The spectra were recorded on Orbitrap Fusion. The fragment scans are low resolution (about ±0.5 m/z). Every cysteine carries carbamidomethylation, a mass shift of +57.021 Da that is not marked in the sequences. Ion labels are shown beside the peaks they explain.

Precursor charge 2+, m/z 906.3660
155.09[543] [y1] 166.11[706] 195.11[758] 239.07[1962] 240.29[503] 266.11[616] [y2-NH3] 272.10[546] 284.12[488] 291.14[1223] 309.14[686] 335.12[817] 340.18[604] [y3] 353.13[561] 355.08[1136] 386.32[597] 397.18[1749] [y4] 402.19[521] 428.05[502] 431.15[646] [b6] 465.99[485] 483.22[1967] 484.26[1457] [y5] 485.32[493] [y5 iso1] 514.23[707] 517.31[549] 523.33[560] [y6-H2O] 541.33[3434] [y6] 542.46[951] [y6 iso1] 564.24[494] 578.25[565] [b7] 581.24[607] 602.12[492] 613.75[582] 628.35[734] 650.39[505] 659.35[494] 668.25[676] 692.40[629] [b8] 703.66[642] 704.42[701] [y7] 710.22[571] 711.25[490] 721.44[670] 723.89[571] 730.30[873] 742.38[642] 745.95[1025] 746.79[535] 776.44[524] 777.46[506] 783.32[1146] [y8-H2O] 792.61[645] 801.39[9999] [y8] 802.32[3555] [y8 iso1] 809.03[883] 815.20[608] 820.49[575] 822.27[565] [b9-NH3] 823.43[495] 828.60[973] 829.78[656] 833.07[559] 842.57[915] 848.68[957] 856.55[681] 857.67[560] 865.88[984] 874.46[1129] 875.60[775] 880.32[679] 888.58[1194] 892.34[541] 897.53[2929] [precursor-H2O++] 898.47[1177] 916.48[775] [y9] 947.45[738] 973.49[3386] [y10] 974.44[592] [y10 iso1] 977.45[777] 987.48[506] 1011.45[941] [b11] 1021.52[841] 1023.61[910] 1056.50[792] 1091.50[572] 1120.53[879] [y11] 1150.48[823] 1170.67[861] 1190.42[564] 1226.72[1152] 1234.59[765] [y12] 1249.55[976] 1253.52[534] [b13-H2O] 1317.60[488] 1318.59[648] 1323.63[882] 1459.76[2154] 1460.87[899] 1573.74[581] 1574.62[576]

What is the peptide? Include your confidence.
MGGGGAM[+15.9949]NM[+15.9949]GDPYGSGGQK[+8.0142]
Confidence in the match: 95%
Runners-up: none in contention

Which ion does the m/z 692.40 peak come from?
The m/z 692.40 peak is b8, meaning the first 8 residues (MGGGGAMN), charge 1+.

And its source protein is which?
Splicing factor, proline- and glutamine-rich (SFPQ, P23246), residues 612 to 630.

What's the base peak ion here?
m/z: 801.39 | Ion: y8 | Description: the last 8 residues (PYGSGGQK), charge 1+

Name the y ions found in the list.
y1, y3, y4, y5, y6, y7, y8, y9, y10, y11 and y12.